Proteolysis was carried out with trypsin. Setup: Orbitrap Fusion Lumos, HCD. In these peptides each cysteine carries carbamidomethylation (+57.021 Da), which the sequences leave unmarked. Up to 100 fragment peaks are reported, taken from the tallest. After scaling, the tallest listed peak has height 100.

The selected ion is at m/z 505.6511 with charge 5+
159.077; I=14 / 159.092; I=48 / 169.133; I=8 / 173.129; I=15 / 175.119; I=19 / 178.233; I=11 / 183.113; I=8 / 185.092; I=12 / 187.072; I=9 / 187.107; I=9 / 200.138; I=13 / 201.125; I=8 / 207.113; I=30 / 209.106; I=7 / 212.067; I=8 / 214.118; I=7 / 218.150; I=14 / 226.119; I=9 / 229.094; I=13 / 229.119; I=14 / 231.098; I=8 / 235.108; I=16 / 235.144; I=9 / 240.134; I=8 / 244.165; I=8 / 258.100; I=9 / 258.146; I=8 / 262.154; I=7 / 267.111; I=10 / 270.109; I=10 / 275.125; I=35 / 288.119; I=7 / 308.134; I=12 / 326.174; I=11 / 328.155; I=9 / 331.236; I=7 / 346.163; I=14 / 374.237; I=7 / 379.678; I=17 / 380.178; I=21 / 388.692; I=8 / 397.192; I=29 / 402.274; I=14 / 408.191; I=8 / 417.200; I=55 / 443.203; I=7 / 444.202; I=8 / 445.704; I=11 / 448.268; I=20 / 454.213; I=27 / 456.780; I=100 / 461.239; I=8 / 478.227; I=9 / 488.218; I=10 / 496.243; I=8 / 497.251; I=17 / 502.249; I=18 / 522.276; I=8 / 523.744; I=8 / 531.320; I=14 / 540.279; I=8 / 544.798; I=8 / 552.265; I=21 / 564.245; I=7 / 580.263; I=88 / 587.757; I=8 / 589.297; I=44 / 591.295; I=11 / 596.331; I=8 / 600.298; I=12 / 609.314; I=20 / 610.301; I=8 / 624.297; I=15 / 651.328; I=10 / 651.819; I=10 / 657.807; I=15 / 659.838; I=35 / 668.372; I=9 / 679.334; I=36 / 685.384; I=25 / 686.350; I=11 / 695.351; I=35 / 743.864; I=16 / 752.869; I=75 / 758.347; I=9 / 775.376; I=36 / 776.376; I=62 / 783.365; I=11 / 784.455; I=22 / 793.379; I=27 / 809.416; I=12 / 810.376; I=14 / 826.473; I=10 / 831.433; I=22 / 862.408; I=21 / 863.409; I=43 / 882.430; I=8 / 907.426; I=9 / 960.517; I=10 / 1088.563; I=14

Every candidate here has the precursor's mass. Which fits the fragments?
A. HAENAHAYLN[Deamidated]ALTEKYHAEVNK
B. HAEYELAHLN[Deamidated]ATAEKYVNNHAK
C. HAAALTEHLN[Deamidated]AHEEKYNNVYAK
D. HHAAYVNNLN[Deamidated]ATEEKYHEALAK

D
Matches (b and y ions) = 3 for A, 3 for B, 3 for C and 25 for D.

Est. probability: 0.99
Peak identities:
| m/z | ion |
|---|---|
| 218.150 | y2 |
| 331.236 | y3 |
| 402.274 | y4 |
| 531.320 | y5 |
| 668.372 | y6 |
| 831.433 | y7 |
| 1088.563 | y9 |
| 544.798 | y9 2+ |
| 609.314 | y10 2+ |
| 659.838 | y11 2+ |
| 695.351 | y12 2+ |
| 752.869 | y13 2+ |
| 502.249 | y13 3+ |
| 809.416 | y14 2+ |
| 275.125 | b2 |
| 346.163 | b3 |
| 417.200 | b4 |
| 209.106 | b4 2+ |
| 580.263 | b5 |
| 679.334 | b6 |
| 793.379 | b7 |
| 397.192 | b7 2+ |
| 907.426 | b8 |
| 454.213 | b8 2+ |
| 783.365 | b14 2+ |
| 200.138 | y2-H2O |
| 201.125 | y2-NH3 |
| 326.174 | y6-NH3 2+ |
| 600.298 | y10-H2O 2+ |
| 651.328 | y11-NH3 2+ |
| 686.350 | y12-H2O 2+ |
| 743.864 | y13-H2O 2+ |
| 328.155 | b3-H2O |
| 775.376 | b7-H2O |
| 445.704 | b8-NH3 2+ |
| 159.077 | int. N[Deamidated]A-CO |
| 187.072 | int. N[Deamidated]A |
| 207.113 | int. AY-CO |
| 214.118 | int. VN |
| 229.094 | int. NN |
| 229.119 | int. LN[Deamidated] |
| 231.098 | int. TE |
| 235.108 | int. AY |
| 240.134 | int. EK-H2O |
| 258.146 | int. EK |
| 267.111 | int. HE |
| 270.109 | int. N[Deamidated]AT-H2O |
| 288.119 | int. N[Deamidated]AT |
| 443.203 | int. HAAY |